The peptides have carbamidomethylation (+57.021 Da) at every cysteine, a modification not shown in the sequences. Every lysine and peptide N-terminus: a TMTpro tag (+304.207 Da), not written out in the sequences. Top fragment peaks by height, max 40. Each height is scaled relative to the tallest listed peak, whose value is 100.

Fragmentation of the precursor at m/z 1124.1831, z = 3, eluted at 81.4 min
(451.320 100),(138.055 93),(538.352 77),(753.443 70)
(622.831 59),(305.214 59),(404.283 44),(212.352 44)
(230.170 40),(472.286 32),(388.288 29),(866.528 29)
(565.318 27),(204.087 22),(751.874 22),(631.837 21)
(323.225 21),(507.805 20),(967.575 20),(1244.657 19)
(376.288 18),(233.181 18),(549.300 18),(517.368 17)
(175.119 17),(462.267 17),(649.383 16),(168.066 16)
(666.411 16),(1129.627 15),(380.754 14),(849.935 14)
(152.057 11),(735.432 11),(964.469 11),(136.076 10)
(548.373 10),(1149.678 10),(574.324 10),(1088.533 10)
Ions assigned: 451.320 y(1), 538.352 y(2), 666.411 y(3), 753.443 y(4), 866.528 y(5), 967.575 y(6), 404.283 b(1), 517.368 b(2), 380.754 b(4)^2, 649.383 y(3)-NH3, 735.432 y(4)-H2O, 1149.678 y(8)-H3PO4, 472.286 b(6)-H3PO4^2, 507.805 b(7)-H3PO4^2, 1129.627 b(8)-H3PO4, 565.318 b(8)-H3PO4^2, 1244.657 b(9)-H3PO4, 622.831 b(9)-H3PO4^2, 751.874 b(11)-H3PO4^2, 376.288 a(1), 305.214 cleaved tag
Proposed peptide: VLSRNS(+79.97)ADDEELT(+79.97)NDS(+79.97)LTLSQSK [0.90]; alternatively VLS(+79.97)RNSADDEELT(+79.97)NDS(+79.97)LTLSQSK [0.05]
Mods: phosphorylation on S6, phosphorylation on T13 and phosphorylation on S16 | Formula: C118[13C]14H225N32[15N]4O59P3 | Calculated mass: 3369.5277 Da | Mass error: -0.1 ppm | Protein: PHD finger protein 14 (Phf14, Q9D4H9)

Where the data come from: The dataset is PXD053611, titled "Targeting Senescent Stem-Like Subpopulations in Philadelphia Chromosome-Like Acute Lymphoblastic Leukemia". The sample comes from Mus musculus. Experimental condition: run type: fraction series; material: leukemia cells from xenograft; health: CRLF2-rearranged Ph-like B-cell acute lymphoblastic leukemia; treatment: ruxolitinib in vivo; extract: TiO2 phosphopeptide enrichment; mixed channels: ruxolitinib 0, 3, 7, 28, 56 days in two xenograft models; fraction: 19. Proteolysis: trypsin. MS2 spectra: HCD, acquired on Q Exactive HF.